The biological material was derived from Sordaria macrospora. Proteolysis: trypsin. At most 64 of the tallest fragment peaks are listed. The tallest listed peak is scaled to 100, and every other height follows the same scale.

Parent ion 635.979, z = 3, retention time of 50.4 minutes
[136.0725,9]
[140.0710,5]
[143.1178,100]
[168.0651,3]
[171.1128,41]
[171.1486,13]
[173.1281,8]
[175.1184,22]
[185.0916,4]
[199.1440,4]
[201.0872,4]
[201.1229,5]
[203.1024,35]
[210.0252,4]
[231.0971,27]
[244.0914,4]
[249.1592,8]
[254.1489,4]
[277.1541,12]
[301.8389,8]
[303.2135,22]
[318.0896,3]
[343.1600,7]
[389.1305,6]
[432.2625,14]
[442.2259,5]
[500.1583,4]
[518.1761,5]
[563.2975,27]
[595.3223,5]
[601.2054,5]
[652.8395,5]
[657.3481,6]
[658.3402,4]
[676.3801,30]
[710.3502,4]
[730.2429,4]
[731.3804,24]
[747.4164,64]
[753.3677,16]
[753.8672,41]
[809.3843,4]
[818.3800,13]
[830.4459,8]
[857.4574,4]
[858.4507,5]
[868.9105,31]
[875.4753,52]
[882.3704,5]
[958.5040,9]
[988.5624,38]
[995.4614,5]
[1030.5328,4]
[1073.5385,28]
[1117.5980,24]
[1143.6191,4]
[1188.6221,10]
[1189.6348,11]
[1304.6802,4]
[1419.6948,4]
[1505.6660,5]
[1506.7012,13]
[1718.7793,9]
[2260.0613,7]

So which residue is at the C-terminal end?
R, that is, arginine.

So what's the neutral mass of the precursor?
Using (m/z − 1.00728) × 3, the mass is 1904.915 Da.

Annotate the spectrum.
- 175.1184: y1
- 303.2135: y2
- 563.2975: y4
- 676.3801: y5
- 747.4164: y6
- 875.4753: y7
- 988.5624: y8
- 1117.5980: y9
- 753.3677: y13(2+)
- 171.1128: b2
- 857.4574: y7-18
- 858.4507: y7-17
- 809.3843: y14-17(2+)
- 1718.7793: y15-17
- 254.1489: b3-18
- 143.1178: a2
- 173.1281: internal VT-28
- 201.0872: internal AE
- 201.1229: internal VT
- 203.1024: internal TE-28
- 231.0971: internal TE
- 389.1305: internal SDDA
- 442.2259: internal AELQ

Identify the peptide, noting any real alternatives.
AVTESDDAELQALMEKR
P(correct): 0.99

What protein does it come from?
Eukaryotic translation initiation factor 2 subunit alpha (SMACR_00938, A0A8S8ZPQ3), residues 270 to 286.